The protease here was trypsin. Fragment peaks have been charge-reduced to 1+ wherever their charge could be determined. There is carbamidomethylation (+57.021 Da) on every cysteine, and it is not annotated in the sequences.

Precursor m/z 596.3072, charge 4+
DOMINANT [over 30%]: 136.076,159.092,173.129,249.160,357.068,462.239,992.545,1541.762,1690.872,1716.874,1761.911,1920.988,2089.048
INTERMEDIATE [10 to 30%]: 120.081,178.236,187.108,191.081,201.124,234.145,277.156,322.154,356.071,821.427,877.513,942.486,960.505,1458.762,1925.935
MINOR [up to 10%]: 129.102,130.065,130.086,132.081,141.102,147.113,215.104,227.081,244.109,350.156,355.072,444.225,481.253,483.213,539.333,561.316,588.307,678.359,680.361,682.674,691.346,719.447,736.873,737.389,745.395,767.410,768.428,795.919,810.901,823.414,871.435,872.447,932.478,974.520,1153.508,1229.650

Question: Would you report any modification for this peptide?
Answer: No modification to report.

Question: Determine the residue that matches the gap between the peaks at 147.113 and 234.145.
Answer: A residue mass of 87.032, that of serine (S), matches the observed gap of 87.032.

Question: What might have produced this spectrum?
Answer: IYWGTATTGRPHVAYFVPMSK - high, 99%

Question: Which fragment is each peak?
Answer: 147.11 y1 | 234.15 y2 | 462.24 y4 | 561.32 y5 | 871.44 y7 | 942.49 y8 | 1690.87 y15 | 1761.91 y16 | 960.51 y18²⁺ | 277.16 b2 | 1920.99 b17 | 129.10 y1-H2O | 130.09 y1-NH3 | 444.23 y4-H2O | 691.35 y6-NH3 | 872.45 y16-H2O²⁺ | 2089.05 y19-NH3 | 249.16 a2 | 244.11 internal WG | 120.08 F immonium | 136.08 Y immonium | 159.09 W immonium

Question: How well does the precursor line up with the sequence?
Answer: The theoretical m/z is 596.3070, which gives an error of +0.3 ppm.

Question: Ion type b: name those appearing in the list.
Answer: b2 and b17.

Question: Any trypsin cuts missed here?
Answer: Missed sites: 0.